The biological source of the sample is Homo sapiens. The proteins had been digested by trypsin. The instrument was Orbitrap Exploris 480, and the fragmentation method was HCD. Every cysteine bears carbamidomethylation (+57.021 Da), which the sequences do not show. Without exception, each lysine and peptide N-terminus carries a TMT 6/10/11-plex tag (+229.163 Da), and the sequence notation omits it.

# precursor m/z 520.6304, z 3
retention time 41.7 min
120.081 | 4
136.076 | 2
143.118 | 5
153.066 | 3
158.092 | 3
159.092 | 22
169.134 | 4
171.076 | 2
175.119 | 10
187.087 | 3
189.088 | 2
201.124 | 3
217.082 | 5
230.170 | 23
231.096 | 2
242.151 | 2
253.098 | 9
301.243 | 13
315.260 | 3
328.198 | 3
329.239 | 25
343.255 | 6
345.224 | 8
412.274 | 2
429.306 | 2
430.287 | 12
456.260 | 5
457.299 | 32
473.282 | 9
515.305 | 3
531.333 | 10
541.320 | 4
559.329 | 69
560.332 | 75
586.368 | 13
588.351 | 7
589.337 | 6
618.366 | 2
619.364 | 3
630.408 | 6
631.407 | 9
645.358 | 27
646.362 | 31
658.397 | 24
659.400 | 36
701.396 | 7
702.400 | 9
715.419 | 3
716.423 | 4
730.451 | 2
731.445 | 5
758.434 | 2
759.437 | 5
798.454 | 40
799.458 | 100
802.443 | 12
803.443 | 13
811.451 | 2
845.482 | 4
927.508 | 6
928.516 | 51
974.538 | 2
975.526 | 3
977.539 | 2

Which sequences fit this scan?
LNMGITDLQGLR, 0.99

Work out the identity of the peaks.
y1-NH3 158.092 | y1 175.119 | cleaved tag 230.170 | a1 315.260 | y3-NH3 328.198 | b1 343.255 | y3 345.224 | a2 429.306 | y4-NH3 456.260 | b2 457.299 | y4 473.282 | y5 586.368 | b4 645.358 | y6 701.396 | a5 730.451 | b5 758.434 | y7 802.443

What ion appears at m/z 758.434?
Assignment for m/z 758.434: b5, i.e. the first 5 residues (LNMGI), charge 1+.

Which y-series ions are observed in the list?
y1, y3, y4, y5, y6 and y7.